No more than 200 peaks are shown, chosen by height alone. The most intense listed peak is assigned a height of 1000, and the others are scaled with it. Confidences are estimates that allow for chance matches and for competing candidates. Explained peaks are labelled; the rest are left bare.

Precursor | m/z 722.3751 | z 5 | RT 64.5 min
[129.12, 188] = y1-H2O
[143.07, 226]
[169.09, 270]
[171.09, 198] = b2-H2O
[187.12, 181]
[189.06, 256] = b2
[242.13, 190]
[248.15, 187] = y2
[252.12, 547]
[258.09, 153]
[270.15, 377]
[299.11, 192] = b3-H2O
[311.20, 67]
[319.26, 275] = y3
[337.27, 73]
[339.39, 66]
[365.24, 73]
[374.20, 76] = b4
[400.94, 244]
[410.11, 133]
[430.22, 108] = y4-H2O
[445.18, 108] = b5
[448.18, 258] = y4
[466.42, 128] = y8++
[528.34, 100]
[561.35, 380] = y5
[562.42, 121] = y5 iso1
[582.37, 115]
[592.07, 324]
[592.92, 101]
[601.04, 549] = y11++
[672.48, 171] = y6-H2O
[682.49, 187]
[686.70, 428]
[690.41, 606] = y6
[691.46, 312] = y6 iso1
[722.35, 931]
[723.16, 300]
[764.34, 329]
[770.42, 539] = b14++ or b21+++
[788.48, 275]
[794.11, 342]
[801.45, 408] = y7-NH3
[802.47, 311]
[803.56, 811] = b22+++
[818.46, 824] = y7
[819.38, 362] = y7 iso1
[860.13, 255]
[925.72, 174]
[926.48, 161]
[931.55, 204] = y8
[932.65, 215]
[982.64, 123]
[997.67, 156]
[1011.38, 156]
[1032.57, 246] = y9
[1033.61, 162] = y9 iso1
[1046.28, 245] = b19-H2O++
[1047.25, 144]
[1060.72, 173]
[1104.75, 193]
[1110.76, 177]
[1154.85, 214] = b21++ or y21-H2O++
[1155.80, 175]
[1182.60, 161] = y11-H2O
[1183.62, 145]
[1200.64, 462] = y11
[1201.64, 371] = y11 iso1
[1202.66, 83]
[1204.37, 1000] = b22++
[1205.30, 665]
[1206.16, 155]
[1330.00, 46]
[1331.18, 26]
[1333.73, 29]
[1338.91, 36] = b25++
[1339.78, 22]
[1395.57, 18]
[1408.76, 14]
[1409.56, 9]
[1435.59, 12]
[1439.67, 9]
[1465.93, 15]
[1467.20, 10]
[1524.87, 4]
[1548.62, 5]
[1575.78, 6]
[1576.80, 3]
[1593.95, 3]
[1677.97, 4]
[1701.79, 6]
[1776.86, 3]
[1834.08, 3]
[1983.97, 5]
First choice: STQGAEEVLKTHEEQLKEAQAVPATLQELEATK picked at isotope +1 (prob. 0.75) / STQGAEEVLKTHEEQLKEAQ(deam)AVPATLQELEATK (prob. 0.05) / STQGAEEVLKTHEEQ(deam)LKEAQAVPATLQELEATK (prob. 0.05) / another sequence or form (prob. 0.15)
From protein: Plectin (Plec, Q9QXS1) | Protein's organism: Mus musculus | Observed mass: 3606.839 Da (M+1 peak)

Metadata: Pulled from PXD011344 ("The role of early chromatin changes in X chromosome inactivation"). Sampled organism(s): Mus musculus. Recorded for this sample: strain: TX1072 female embryonic stem cell line or derived clone; material: embryonic stem cell nuclear extract; extract: anti-FLAG immunoprecipitation, on-bead digest. enzyme=trypsin. The mass spectrometer used was Orbitrap Fusion, with HCD as the fragmentation method. Fragment m/z values are accurate only to about 0.5.